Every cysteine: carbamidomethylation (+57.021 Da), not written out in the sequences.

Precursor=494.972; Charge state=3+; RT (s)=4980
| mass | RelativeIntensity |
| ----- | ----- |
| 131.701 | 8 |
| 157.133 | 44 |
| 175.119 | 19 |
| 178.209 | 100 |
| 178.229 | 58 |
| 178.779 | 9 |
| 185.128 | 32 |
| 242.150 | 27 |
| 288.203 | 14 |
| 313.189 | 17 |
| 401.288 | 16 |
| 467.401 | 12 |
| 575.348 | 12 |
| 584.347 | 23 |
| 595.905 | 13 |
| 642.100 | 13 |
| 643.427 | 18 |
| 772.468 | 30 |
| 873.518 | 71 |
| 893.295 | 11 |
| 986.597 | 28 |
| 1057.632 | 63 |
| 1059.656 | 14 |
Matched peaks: y_1 at 175.119, y_2 at 288.203, y_3 at 401.288, y_4 at 643.427, y_5 at 772.468, y_6 at 873.518, y_7 at 986.597, y_8 at 1057.632, b_2 at 185.128, y_9-18^2+ at 584.347, a_2 at 157.133, int LQ at 242.150, int ALQ at 313.189
Peptide candidates:
1. LALQALTEK(gg)LLR (99%)
Theoretical neutral mass: 1481.8930 Da | Explained intensity: 62% | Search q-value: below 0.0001 | Species: Homo sapiens | Observed mass: 1481.894 Da

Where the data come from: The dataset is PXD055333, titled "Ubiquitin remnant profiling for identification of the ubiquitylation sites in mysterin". The sample analysed here came from Homo sapiens. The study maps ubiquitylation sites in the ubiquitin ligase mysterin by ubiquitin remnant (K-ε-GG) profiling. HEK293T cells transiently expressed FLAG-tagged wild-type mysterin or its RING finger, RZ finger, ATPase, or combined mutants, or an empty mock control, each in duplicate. The sample: strain: HEK293T; material: cells; genotype: mysterin RING finger and RZ finger mutant (H4014N/H4509A) overexpression; extract: K-ε-GG ubiquitin remnant peptide enrichment. Digested with trypsin. Instrument: Orbitrap Fusion Lumos, HCD.